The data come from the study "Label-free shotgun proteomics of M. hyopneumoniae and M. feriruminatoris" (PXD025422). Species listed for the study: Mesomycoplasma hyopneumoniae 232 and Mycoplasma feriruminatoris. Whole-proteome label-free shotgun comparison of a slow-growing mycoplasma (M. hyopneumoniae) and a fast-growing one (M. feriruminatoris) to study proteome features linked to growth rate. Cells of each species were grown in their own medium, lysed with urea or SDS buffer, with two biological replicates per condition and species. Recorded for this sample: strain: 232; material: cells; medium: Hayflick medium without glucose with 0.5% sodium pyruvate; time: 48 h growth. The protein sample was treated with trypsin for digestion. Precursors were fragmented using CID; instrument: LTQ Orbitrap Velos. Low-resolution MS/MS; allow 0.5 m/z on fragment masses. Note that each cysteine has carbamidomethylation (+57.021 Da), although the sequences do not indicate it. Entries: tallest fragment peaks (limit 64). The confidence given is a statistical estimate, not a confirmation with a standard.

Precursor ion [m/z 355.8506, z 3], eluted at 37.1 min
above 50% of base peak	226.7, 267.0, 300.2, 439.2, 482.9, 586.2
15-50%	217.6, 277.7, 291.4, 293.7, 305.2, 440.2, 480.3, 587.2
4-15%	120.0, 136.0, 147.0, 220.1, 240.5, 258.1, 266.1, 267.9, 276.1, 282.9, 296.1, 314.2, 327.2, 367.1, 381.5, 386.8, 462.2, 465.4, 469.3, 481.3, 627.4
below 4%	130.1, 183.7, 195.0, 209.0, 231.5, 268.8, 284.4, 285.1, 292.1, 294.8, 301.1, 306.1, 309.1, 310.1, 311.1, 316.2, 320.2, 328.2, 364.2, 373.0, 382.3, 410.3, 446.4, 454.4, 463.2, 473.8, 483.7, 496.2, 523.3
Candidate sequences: {"TGHAIFYEK": "confident, 99%"}
Mods: none | Calculated monoisotopic mass: 1064.5291 Da | Precursor mass error: +0.8 ppm | Share of listed intensity explained: 51% | Bonds covered: 7 of 8 | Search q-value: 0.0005 | Protein: AB hydrolase-1 domain-containing protein (mhp126, Q601S5)
Fragment ions: 120.0 imm(F) | 136.0 imm(Y) | 147.0 y1 | 240.5 b5(2+) | 258.1 y2-18 | 276.1 y2 | 293.7 y4(2+) | 296.1 b3 | 305.2 b6-18(2+) | 367.1 b4 | 439.2 y3 | 440.2 y3 13C | 462.2 b5-18 | 463.2 b5-18 13C | 480.3 b5 | 481.3 b5 13C | 482.9 y8(2+) | 586.2 y4 | 587.2 y4 13C | 627.4 b6